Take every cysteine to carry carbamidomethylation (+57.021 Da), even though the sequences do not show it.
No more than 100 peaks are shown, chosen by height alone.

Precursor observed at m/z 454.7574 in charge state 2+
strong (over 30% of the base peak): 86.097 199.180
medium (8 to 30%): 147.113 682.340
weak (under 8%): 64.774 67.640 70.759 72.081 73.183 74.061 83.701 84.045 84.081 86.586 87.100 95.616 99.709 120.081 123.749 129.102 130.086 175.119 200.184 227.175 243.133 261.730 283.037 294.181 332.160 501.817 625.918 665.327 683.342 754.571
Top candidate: LLTGETFK (prob. 0.80)
Observed mass: 907.500 Da
Explained peaks:
mz,ion
74.061,Imm-T
84.045,Imm-E-H2O
84.081,Imm-K-NH3
86.097,Imm-L/I
87.100,Imm-L/I iso1
120.081,Imm-F
129.102,y1-H2O
130.086,y1-NH3
147.113,y1
199.180,a2
200.184,a2 iso1
227.175,b2
294.181,y2
665.327,y6-NH3
682.340,y6
683.342,y6 iso1

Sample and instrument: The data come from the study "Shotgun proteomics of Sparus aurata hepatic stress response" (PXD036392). Sample source (organism): Sparus aurata. Sample details: material: liver; trial: overcrowding; time: 54 days. Peptides were generated by digestion with trypsin. Spectra from Q Exactive.